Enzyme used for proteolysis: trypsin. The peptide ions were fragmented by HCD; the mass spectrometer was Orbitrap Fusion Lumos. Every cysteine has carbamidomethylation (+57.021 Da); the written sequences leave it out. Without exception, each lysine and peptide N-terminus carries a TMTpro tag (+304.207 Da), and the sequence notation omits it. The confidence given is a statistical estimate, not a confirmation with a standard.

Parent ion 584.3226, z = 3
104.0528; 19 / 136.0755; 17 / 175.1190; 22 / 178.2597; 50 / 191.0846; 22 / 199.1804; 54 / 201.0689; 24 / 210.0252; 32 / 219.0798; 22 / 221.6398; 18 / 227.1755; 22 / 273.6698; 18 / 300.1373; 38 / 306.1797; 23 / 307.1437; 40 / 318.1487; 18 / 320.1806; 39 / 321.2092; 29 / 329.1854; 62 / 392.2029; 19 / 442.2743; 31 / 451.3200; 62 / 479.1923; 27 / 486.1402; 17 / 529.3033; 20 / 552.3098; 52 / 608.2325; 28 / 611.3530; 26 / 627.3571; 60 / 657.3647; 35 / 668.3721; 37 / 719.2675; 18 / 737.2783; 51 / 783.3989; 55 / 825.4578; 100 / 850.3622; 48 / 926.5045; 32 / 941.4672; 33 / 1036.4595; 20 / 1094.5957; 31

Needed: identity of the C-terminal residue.
The residue is arginine (R).

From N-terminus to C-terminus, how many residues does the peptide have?
13 residues.

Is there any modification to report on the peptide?
None.

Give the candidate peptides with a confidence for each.
HSQPATPTPLQNR (high, 99%)

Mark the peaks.
y1: 175.1190
b1^2: 221.6398
b3-18^2: 320.1806
b3^2: 329.1854
b1: 442.2743
b2: 529.3033
y5: 627.3571
b3: 657.3647
b5: 825.4578
b6: 926.5045
y10: 1094.5957

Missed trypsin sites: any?
It has none.

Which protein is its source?
PDZ and LIM domain protein 7 (Pdlim7, Q3TJD7), residues 246 to 258.

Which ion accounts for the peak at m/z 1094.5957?
The ion at m/z 1094.5957 is y10, corresponding to the last 10 residues (PATPTPLQNR), charge 1+.

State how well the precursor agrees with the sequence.
Against the calculated m/z of 584.3222, the error is +0.7 ppm.